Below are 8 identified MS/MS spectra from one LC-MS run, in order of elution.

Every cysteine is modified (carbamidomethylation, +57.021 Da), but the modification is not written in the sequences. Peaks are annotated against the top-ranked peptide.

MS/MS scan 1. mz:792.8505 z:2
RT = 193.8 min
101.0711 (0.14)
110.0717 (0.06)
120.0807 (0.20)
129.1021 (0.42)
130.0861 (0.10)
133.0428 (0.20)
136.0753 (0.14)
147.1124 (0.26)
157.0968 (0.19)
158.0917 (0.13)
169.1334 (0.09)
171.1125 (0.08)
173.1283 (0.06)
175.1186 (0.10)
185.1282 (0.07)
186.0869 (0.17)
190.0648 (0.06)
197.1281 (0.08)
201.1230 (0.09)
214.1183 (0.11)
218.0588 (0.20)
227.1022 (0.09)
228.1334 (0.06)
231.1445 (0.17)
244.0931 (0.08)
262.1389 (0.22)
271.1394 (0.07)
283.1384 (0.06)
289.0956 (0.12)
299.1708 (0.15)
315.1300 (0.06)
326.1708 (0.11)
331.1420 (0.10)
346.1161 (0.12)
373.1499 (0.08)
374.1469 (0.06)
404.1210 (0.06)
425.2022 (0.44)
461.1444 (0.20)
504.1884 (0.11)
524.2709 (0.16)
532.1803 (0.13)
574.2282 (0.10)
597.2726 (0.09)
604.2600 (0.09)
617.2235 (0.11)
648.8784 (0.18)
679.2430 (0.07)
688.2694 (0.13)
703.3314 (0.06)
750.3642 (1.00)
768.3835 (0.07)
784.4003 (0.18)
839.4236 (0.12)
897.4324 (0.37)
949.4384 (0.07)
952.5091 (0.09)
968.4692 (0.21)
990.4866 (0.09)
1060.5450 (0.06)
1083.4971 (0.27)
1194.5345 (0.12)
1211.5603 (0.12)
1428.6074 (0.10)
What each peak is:
147.11	y1+
262.14	y2+
425.20	y3+
524.27	y4+
750.36	y6+
897.43	y7+
968.47	y8+
1083.50	y9+
1211.56	y10+
1428.61	y12+
157.10	b1+
214.12	b2+
374.15	b3+
688.27	b6+
130.09	y1-NH3+
1194.53	y10-NH3+
597.27	y10-H2O++
129.10	a1+
190.06	GC-CO internal
218.06	GC internal
227.10	PE internal
244.09	QD internal
289.10	CQ internal
315.13	QDA internal
326.17	PEV internal
346.12	GCQ internal
404.12	CQD internal
461.14	GCQD internal
604.26	PEVYD internal
101.07	imm. Q
120.08	imm. F
133.04	imm. C(cam)
136.08	imm. Y
Candidate peptides:
- [+43.0058]-LGCQDAFPEVYDK (99%)
Calculated mass: 1583.6926 Da

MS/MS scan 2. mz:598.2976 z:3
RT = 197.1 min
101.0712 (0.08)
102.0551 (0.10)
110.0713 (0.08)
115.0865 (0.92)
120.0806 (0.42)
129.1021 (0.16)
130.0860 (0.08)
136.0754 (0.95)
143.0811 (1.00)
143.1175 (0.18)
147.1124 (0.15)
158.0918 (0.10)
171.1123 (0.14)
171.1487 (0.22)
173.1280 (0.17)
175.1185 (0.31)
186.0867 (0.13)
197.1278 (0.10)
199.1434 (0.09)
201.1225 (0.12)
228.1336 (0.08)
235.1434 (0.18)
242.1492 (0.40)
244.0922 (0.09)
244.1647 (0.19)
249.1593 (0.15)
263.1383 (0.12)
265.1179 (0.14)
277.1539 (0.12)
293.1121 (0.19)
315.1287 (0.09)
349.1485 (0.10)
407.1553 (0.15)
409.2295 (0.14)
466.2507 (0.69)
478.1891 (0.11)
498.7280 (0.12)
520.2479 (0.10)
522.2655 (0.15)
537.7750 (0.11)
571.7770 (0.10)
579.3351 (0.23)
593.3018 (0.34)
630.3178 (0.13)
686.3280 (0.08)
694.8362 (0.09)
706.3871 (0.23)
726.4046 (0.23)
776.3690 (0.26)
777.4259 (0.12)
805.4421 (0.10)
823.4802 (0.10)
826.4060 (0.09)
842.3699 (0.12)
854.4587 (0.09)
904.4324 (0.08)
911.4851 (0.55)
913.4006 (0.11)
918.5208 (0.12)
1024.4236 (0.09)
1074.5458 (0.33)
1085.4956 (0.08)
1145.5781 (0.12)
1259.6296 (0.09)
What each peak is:
175.12	y1+
409.23	y3+
466.25	y4+
579.34	y5+
726.40	y6+
854.46	y7+
911.49	y8+
1074.55	y9+
537.78	y9++
1145.58	y10+
1259.63	y11+
630.32	y11++
694.84	y12++
776.37	y13++
143.08	b1+
242.15	b2+
158.09	y1-NH3+
686.33	y12-NH3++
115.09	a1+
143.12	IG-CO internal
171.11	IG internal
186.09	NA internal
235.14	VY-CO internal
244.09	EN internal
263.14	VY internal
265.12	YE-CO internal
293.11	YE internal
315.13	ENA internal
349.15	NAY internal
407.16	YEN internal
478.19	YENA internal
101.07	imm. Q
102.06	imm. E
110.07	imm. H
120.08	imm. F
136.08	imm. Y
Candidate peptides:
- [+43.0058]-VVYENAYGQFIGPHR (99%)
Calculated mass: 1791.8693 Da

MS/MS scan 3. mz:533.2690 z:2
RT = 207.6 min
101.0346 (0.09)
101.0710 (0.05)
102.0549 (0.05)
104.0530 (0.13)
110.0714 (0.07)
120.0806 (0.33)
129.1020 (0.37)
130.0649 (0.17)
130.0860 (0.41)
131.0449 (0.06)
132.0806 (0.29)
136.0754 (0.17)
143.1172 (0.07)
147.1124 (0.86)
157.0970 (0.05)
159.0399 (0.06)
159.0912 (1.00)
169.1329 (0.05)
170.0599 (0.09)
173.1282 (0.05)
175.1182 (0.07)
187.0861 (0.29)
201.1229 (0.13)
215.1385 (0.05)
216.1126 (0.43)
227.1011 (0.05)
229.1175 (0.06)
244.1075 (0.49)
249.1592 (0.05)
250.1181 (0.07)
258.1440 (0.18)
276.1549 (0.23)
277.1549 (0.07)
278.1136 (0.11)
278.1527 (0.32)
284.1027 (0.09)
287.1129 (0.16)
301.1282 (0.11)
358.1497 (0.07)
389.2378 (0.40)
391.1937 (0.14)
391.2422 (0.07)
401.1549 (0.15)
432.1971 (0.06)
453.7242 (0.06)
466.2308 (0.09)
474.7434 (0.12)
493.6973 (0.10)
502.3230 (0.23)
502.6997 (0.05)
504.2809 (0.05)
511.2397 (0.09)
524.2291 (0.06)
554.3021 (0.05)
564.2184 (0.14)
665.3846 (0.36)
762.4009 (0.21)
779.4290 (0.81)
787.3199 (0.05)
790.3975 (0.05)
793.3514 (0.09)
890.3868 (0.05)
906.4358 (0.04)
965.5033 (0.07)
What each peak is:
147.11	y1+
276.15	y2+
389.24	y3+
502.32	y4+
665.38	y5+
779.43	y6+
965.50	y7+
101.03	b1+
287.11	b2+
401.15	b3+
564.22	b4+
129.10	y1-H2O+
130.09	y1-NH3+
258.14	y2-H2O+
762.40	y6-NH3+
474.74	y7-NH3++
249.16	YI-CO internal
250.12	NY-CO internal
277.15	YI internal
278.11	NY internal
301.13	WN internal
391.19	NYI internal
504.28	NYIL internal
102.05	imm. E
136.08	imm. Y
159.09	imm. W
Candidate peptides:
- [+43.0058]-GWNYILEK (99%)
Calculated mass: 1064.5291 Da

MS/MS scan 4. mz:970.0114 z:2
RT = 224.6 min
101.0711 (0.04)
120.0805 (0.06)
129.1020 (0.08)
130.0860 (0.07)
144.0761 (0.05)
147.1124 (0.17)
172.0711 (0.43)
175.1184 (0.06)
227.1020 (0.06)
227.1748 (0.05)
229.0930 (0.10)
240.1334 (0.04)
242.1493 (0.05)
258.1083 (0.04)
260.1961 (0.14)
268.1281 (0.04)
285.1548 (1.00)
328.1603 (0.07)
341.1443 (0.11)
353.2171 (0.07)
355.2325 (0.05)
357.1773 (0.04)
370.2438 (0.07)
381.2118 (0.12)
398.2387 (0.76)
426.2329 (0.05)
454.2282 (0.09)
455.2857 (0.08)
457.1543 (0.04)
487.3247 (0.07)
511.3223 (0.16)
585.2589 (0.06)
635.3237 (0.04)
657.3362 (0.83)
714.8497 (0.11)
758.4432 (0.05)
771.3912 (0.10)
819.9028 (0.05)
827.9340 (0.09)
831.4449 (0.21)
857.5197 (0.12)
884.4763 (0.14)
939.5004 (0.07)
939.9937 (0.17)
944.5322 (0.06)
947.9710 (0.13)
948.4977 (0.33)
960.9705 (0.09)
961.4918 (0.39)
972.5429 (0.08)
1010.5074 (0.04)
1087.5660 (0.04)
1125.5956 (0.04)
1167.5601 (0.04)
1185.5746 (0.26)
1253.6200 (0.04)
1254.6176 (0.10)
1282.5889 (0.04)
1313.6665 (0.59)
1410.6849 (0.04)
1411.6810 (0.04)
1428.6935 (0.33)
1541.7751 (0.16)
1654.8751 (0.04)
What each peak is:
147.11	y1+
260.20	y2+
487.32	y4+
758.44	y6+
857.52	y7+
972.54	y8+
1087.57	y9+
1313.67	y11+
657.34	y11++
1428.69	y12+
714.85	y12++
1541.78	y13+
771.39	y13++
827.93	y14++
884.48	y15++
172.07	b1+
285.15	b2+
398.24	b3+
511.32	b4+
129.10	y1-H2O+
130.09	y1-NH3+
1410.68	y12-H2O+
268.13	b2-NH3+
381.21	b3-NH3+
144.08	a1+
370.24	a3+
961.49	p-NH3++
227.10	PE internal
227.17	LL internal
455.29	LLID internal
457.15	DPED internal
101.07	imm. Q
1411.68	y12-H2O+ 13C
Candidate peptides:
- [+43.0058]-QLLIDPEDDVRDNILK (99%)
Calculated mass: 1938.0058 Da

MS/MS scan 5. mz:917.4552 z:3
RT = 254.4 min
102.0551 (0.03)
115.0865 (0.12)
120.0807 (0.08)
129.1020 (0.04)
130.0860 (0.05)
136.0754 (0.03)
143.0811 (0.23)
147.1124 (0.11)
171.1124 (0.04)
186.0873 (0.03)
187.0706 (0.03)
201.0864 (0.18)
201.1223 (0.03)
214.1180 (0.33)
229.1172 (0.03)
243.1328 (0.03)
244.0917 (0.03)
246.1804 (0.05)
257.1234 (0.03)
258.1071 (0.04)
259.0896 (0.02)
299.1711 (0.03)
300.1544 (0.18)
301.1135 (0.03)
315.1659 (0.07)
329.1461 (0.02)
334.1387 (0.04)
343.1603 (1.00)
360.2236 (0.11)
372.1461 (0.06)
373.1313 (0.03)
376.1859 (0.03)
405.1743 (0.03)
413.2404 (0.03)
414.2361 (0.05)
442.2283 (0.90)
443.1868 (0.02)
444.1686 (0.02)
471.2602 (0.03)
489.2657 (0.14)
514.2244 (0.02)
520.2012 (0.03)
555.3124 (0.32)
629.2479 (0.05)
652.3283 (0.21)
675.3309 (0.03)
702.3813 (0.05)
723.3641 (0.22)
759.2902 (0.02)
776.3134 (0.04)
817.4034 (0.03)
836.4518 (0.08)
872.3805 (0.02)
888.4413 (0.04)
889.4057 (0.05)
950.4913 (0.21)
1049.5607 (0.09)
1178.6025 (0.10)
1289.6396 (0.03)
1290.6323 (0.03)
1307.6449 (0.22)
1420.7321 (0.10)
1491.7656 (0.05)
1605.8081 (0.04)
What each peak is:
147.11	y1+
246.18	y2+
360.22	y3+
489.27	y4+
652.33	y5+
723.36	y6+
836.45	y7+
950.49	y8+
1049.56	y9+
1178.60	y10+
1307.64	y11+
1420.73	y12+
1491.77	y13+
1605.81	y14+
143.08	b1+
214.12	b2+
343.16	b3+
442.23	b4+
555.31	b5+
702.38	b6+
817.40	b7+
888.44	b8+
129.10	y1-H2O+
130.09	y1-NH3+
471.26	y4-H2O+
1289.64	y11-H2O+
115.09	a1+
315.17	a3+
414.24	a4+
186.09	AN internal
187.07	DA internal
201.09	AE internal
201.12	EV-CO internal
229.12	EV internal
243.13	IE internal
244.09	EN internal
257.12	ANA internal
258.11	DAA internal
259.09	EE internal
299.17	NAI internal
300.15	AEV internal
301.11	DAN internal
329.15	AADA internal
334.14	FDA internal
373.13	DAAD internal
376.19	LFD internal
405.17	FDAA internal
413.24	AEVL internal
102.06	imm. E
120.08	imm. F
136.08	imm. Y
1290.63	y11-H2O+ 13C
Candidate peptides:
- [+43.0058]-VAEVLFDAADANAIEEVNLAYENVK (99%)
Calculated mass: 2749.3447 Da

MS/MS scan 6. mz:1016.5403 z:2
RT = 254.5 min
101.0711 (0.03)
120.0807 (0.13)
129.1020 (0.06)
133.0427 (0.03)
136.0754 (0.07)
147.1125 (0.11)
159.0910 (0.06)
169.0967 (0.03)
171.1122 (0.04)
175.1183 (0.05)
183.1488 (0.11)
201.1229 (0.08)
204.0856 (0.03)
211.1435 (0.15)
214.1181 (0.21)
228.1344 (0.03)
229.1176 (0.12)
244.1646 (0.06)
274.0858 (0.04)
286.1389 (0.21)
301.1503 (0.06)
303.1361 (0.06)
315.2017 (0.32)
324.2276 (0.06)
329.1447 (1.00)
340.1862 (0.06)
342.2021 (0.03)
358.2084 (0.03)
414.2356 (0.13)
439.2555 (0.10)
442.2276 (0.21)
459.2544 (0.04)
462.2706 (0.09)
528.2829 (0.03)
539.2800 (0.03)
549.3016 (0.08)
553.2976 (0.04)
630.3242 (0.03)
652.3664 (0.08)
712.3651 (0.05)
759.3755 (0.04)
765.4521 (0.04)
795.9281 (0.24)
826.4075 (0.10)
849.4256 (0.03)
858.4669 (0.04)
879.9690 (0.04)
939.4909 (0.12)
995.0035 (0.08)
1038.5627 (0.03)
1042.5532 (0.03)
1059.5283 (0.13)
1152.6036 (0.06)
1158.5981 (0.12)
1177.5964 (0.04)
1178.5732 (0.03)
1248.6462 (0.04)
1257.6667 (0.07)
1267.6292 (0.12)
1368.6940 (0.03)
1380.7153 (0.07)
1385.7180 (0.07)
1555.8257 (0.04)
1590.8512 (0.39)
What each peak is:
147.11	y1+
315.20	y3+
462.27	y4+
549.30	y5+
712.37	y6+
826.41	y7+
939.49	y8+
1038.56	y9+
1152.60	y10+
1267.63	y11+
1380.72	y12+
1590.85	y14+
795.93	y14++
214.12	b2+
329.14	b3+
442.23	b4+
539.28	b5+
652.37	b6+
765.45	b7+
129.10	y1-H2O+
201.12	y2-NH3+
301.15	a3+
414.24	a4+
169.10	PA internal
183.15	IP-CO internal
211.14	IP internal
228.13	IN internal
229.12	LD internal
324.23	IPL internal
342.20	LDI internal
439.26	LDIP internal
553.30	PLLDN internal
120.08	imm. F
136.08	imm. Y
Candidate peptides:
- [+43.0058]-GLDIPLLDNVINYSFPAK (99%)
Calculated mass: 2031.0677 Da

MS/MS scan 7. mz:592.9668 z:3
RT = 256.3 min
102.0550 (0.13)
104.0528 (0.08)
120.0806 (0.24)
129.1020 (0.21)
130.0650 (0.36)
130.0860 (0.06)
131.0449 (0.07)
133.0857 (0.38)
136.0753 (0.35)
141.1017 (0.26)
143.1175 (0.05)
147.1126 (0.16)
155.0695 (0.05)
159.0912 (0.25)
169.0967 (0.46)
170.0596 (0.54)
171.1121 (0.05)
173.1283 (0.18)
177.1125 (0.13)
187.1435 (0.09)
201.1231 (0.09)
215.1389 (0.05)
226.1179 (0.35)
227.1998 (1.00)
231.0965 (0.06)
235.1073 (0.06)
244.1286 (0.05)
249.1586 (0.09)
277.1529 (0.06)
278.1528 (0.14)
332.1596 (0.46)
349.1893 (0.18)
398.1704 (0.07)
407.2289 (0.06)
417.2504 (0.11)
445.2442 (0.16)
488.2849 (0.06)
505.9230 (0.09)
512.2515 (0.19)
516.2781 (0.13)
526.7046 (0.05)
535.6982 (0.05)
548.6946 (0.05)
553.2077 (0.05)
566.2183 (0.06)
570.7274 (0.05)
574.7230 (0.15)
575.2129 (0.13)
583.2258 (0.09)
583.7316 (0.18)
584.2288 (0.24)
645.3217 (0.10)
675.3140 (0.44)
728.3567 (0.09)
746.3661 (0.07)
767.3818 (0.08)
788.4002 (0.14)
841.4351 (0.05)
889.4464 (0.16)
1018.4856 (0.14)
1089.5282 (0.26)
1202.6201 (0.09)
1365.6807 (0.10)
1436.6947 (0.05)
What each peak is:
147.11	y1+
278.15	y2+
349.19	y3+
512.25	y4+
675.31	y5+
788.40	y6+
889.45	y7+
1018.49	y8+
1089.53	y9+
1202.62	y10+
1365.68	y11+
1436.69	y12+
767.38	y13++
131.04	b1+
244.13	b2+
129.10	y1-H2O+
130.09	y1-NH3+
332.16	y3-NH3+
226.12	b2-H2O+
398.17	YYA internal
445.24	IPAY internal
516.28	PAYLA internal
645.32	PAYLAE internal
102.06	imm. E
104.05	imm. M
136.08	imm. Y
Candidate peptides:
- [+43.0058]-SIPAYLAETLYYAMK (99%)
Calculated mass: 1775.8804 Da

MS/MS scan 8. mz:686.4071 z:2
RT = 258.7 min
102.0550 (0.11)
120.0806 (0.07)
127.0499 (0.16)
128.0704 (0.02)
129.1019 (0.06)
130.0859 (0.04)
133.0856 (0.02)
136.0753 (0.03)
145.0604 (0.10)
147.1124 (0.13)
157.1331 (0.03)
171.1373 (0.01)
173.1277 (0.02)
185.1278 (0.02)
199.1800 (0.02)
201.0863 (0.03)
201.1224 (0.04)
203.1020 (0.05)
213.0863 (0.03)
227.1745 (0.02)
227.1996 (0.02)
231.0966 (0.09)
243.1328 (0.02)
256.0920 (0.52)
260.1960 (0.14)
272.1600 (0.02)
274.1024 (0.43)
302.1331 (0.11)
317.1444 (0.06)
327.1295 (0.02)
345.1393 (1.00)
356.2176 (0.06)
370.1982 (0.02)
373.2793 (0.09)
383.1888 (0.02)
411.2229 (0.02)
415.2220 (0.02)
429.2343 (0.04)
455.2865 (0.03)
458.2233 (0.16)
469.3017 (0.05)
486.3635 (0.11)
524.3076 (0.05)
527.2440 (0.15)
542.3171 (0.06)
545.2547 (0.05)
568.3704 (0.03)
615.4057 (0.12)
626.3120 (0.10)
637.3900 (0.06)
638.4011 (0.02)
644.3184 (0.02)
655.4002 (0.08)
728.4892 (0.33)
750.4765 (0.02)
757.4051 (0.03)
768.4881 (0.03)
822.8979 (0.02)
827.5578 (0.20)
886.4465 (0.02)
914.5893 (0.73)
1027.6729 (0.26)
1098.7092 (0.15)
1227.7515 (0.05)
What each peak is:
147.11	y1+
260.20	y2+
373.28	y3+
486.36	y4+
615.41	y5+
728.49	y6+
827.56	y7+
914.59	y8+
1027.67	y9+
1098.71	y10+
1227.75	y11+
145.06	b1+
274.10	b2+
345.14	b3+
458.22	b4+
545.25	b5+
644.32	b6+
757.41	b7+
886.45	b8+
129.10	y1-H2O+
130.09	y1-NH3+
256.09	b2-H2O+
327.13	b3-H2O+
527.24	b5-H2O+
626.31	b6-H2O+
317.14	a3+
157.13	AL-CO internal
173.13	LS-CO internal
185.13	AL internal
199.18	LL-CO internal
201.09	EA internal
201.12	LS internal
227.17	LL internal
243.13	IE internal
272.16	ALS internal
356.22	IEL internal
429.23	SVIE internal
455.29	VIEL internal
469.30	IELL internal
102.06	imm. E
Candidate peptides:
- [+43.0058]-TEALSVIELLLK (99%)
Calculated mass: 1370.8021 Da

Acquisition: Sample organism: Homo sapiens. Sample conditions: material: cell line; strain: 59M. Proteins were subjected to digestion with trypsin. MS/MS fragmentation: HCD.